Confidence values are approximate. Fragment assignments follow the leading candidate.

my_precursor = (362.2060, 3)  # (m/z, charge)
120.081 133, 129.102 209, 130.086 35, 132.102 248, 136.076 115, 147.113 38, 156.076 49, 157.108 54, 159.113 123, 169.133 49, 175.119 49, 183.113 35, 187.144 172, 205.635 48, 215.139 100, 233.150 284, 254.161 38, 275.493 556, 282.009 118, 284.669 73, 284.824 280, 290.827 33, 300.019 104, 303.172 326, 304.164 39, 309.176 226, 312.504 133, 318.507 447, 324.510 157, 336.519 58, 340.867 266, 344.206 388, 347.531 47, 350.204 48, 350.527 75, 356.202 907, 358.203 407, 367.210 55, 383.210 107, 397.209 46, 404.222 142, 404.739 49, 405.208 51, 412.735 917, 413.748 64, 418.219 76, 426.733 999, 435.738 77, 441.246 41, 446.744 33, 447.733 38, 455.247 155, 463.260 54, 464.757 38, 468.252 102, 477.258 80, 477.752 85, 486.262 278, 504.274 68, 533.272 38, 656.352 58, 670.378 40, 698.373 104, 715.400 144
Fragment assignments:
132.102 y1 +I
233.150 y2 +T
464.757 y8++
254.161 b2 +RP
205.635 b3++ +R
284.669 b5++ +AS
715.400 b6 +F
358.203 b6++
426.733 b7++ +H
477.258 b8++ +T
215.139 y2-H2O
698.373 b6-NH3
418.219 b7-NH3++
468.252 b8-H2O++
356.202 p-H2O+++
120.081 imm(F)
Peptide matches: {"RPRASFHTI": 0.99}
Formula: C48H77N17O12
Monoisotopic mass: 1083.5938 Da
Error: +2.2 ppm
Share of listed intensity explained: 36%
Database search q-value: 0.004
Taxon: Homo sapiens
Residues the ladder does not order: A4-S5

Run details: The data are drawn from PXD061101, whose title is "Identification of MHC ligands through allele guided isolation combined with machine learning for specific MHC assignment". The origin of the sample is Homo sapiens. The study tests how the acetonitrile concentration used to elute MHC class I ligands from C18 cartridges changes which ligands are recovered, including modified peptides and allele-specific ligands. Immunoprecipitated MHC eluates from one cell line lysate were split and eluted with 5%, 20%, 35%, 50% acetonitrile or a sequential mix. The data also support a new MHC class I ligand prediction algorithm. The spectra come from peptides that were not subjected to protease digestion. Acquisition: HCD on Q Exactive.